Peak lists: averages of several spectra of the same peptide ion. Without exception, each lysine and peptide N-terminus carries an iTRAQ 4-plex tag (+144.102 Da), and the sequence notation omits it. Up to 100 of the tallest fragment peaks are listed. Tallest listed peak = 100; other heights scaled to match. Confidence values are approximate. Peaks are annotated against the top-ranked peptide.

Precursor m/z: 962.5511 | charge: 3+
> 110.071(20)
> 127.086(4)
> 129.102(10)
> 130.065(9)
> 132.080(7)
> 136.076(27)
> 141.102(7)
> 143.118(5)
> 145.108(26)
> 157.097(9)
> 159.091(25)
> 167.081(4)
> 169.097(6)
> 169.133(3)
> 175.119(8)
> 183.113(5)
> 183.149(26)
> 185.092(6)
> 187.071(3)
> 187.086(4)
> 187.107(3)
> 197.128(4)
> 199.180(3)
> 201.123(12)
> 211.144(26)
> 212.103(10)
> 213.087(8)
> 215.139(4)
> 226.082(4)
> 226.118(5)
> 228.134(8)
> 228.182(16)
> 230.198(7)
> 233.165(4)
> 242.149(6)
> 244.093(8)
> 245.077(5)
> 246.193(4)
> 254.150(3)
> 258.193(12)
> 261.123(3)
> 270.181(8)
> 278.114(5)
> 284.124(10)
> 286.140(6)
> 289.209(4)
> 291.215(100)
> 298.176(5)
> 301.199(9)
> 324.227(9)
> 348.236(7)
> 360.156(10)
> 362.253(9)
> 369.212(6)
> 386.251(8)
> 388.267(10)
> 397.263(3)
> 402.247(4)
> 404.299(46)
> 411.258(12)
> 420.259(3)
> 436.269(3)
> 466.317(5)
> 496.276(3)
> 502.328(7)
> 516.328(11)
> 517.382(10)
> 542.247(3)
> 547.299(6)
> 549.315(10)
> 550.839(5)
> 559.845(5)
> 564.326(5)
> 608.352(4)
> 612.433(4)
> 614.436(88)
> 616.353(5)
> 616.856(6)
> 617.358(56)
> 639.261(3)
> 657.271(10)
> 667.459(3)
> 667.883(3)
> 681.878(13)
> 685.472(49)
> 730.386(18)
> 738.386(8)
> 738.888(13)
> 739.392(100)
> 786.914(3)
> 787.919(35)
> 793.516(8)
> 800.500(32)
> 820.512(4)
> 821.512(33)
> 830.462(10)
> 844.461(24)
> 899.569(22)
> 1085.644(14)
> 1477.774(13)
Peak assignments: 291.215 y1 +K, 404.299 y2 +I, 517.382 y3 +L, 614.436 y4 +P, 685.472 y5 +A, 800.500 y6 +D, 899.569 y7 +V, 1085.644 y8 +W, 258.193 b1 +L, 386.251 b2 +Q, 549.315 b3 +Y, 821.512 b4 +K, 411.258 b4(2+), 516.328 b6(2+) +PL, 559.845 b7(2+) +S, 617.358 b8(2+) +D, 681.878 b9(2+) +E, 1477.774 b10 +D, 739.392 b10(2+), 787.919 b11(2+) +P, 844.461 b12(2+) +L, 550.839 b7-H2O(2+), 608.352 b8-H2O(2+), 730.386 b10-H2O(2+), 230.198 a1, 793.516 a4, 141.102 internal AP-CO, 169.097 internal AP, 183.113 internal LS-H2O, 183.149 internal PL-CO, 185.092 internal DP-CO, 187.071 internal DA, 201.123 internal LS, 211.144 internal PL, 213.087 internal DP, 245.077 internal DE, 284.124 internal DAP, 286.140 internal VDA, 298.176 internal PLS, 324.227 internal PLL, 436.269 internal YK, 542.247 internal PLSDE, 564.326 internal QYK, 657.271 internal PLSDED, 136.076 immonium Y, 159.091 immonium W, 145.108 tag ion
Peptide call: LQYKPLSDEDPLLWVDAPLIK
P(correct): 0.99
Theoretical neutral mass: 2884.6316 Da; Stretches of unproven order: P5-L6

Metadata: The sample originates from Plasmodium falciparum. Fragmentation technique: HCD.